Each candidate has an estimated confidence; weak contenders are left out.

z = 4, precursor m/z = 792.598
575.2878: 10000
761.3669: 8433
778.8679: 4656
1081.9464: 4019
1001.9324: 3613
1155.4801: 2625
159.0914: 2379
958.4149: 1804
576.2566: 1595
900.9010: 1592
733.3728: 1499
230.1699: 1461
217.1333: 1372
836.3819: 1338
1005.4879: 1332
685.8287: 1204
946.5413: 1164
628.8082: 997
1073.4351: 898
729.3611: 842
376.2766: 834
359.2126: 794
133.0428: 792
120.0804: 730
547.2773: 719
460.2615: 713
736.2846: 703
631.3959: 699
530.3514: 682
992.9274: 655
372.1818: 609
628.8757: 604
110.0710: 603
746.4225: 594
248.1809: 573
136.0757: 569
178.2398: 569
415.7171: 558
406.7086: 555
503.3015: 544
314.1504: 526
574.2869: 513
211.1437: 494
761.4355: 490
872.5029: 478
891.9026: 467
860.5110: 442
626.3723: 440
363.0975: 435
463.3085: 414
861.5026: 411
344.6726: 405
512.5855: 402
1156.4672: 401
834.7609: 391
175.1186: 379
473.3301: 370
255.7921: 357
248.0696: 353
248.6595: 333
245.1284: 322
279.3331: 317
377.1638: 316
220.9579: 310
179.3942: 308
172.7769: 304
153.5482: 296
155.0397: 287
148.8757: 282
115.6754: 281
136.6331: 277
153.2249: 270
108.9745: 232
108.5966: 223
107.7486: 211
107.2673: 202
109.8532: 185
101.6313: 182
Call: [TMT6plex]-ETDWPFC[Carbamidomethyl]SDEDWNYK[TMT6plex]C[Carbamidomethyl]PSGC[Carbamidomethyl]R
Probability correct: 0.99
Modifications: a TMT 6/10/11-plex tag on the N-terminus, carbamidomethylation on C7, a TMT 6/10/11-plex tag on K15, carbamidomethylation on C16 and carbamidomethylation on C20 | Molecular formula: C131[13C]8H197N33[15N]2O44S3 | Explained intensity: 74% | Backbone bonds with an ion: 17 of 20 | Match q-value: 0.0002 | From protein: Fibrinogen alpha chain (FGA, A0ABI7Z0H7) | Residues the ladder does not order: P17-C20
Interpreted peaks: {"175.1186": "y1", "576.2566": "y5", "736.2846": "y6", "547.2773": "y7 2+", "628.8082": "y8 2+", "685.8287": "y9 2+", "778.8679": "y10 2+", "836.3819": "y11 2+", "900.9010": "y12 2+", "958.4149": "y13 2+", "1001.9324": "y14 2+", "1081.9464": "y15 2+", "1155.4801": "y16 2+", "359.2126": "b1", "460.2615": "b2", "575.2878": "b3", "761.3669": "b4", "1005.4879": "b6", "891.9026": "y12-H2O 2+", "992.9274": "y14-H2O 2+", "1073.4351": "y15-NH3 2+", "733.3728": "a4", "217.1333": "internal-PF-CO", "245.1284": "internal-PF", "248.0696": "internal-C[Carbamidomethyl]S", "363.0975": "internal-C[Carbamidomethyl]SD", "120.0804": "Imm-F", "133.0428": "Imm-C(cam)", "136.0757": "Imm-Y", "159.0914": "Imm-W", "230.1699": "intact tag"}

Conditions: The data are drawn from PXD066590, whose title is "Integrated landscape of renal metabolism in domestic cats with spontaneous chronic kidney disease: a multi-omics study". Species of origin: Felis catus. Sample conditions: material: kidney medulla. Protein cleavage by trypsin. Note that the instrument was Orbitrap Fusion Lumos.